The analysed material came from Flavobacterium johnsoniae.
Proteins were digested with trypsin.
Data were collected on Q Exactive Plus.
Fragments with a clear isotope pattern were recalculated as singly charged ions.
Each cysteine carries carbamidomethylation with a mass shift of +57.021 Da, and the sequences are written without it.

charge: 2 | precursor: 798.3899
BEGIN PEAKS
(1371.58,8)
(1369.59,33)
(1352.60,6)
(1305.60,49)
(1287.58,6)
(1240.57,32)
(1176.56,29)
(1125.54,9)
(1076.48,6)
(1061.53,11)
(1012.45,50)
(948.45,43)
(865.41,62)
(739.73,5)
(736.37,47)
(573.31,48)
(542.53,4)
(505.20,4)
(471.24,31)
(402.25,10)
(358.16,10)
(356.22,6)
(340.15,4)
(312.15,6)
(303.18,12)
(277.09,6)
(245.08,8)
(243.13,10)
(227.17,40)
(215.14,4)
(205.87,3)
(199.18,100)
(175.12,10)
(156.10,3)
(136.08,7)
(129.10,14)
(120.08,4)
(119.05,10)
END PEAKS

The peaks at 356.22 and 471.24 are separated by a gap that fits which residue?
Observed difference: 115.02. Matching residue: aspartate (D). Residue mass: 115.03.

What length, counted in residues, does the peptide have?
Peptide length = 13 residues.

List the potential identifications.
IIEDIM[Oxidation]EYGNVQR
Est. probability: 99%

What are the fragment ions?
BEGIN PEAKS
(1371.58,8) unassigned
(1369.59,33) y11
(1352.60,6) y11-NH3
(1305.60,49) y11-CH4SO
(1287.58,6) unassigned
(1240.57,32) y10
(1176.56,29) y10-CH4SO
(1125.54,9) y9
(1076.48,6) unassigned
(1061.53,11) unassigned
(1012.45,50) y8
(948.45,43) y8-CH4SO
(865.41,62) y7
(739.73,5) unassigned
(736.37,47) y6
(573.31,48) y5
(542.53,4) unassigned
(505.20,4) int. EDIM[Oxidation]
(471.24,31) b4
(402.25,10) y3
(358.16,10) int. IED
(356.22,6) b3
(340.15,4) int. IED-H2O
(312.15,6) unassigned
(303.18,12) y2
(277.09,6) int. M[Oxidation]E
(245.08,8) int. ED
(243.13,10) int. IE
(227.17,40) b2
(215.14,4) int. IE-CO
(205.87,3) unassigned
(199.18,100) a2
(175.12,10) y1
(156.10,3) unassigned
(136.08,7) imm(Y)
(129.10,14) unassigned
(120.08,4) unassigned
(119.05,10) unassigned
END PEAKS

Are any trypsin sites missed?
Zero.

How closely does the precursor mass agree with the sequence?
With a calculated m/z of 798.3903, the error comes to -0.5 ppm.